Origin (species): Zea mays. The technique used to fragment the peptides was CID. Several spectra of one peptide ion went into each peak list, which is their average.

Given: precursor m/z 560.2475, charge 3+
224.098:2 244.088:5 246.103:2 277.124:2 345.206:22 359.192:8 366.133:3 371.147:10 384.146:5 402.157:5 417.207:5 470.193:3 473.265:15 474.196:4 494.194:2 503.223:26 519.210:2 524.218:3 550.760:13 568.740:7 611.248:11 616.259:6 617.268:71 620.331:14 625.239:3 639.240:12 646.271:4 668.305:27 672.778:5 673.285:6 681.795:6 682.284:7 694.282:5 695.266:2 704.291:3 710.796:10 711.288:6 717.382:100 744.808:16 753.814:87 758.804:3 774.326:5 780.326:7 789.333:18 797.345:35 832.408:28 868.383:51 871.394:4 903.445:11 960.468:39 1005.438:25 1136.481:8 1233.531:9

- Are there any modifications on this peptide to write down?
  The answer is no.

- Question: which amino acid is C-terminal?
  Residue: arginine (R).

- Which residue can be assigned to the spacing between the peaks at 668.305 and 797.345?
  Difference 129.040, in line with glutamate (E) (residue mass 129.043).

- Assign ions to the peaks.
  668.31: y5
797.35: y6 +E
868.38: y7 +A
1005.44: y8 +H
503.22: y8++
1136.48: y9 +M
568.74: y9++
1233.53: y10 +P
617.27: y10++
681.80: y11++ +E
753.81: y13++ +SG
789.33: y14++ +A
780.33: y6-NH3
672.78: y11-H2O++
744.81: y13-H2O++
371.15: int SGEP
494.19: int SGYW
673.29: y11-H2O++ isotope

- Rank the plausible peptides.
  {"TASGEPMHAESGYWR": 0.99}

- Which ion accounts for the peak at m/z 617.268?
  That peak, m/z 617.268, is y10++: the last 10 residues (PMHAESGYWR), charge 2+.

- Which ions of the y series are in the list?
  y5, y6, y7, y8, y9, y10, y11, y13 and y14.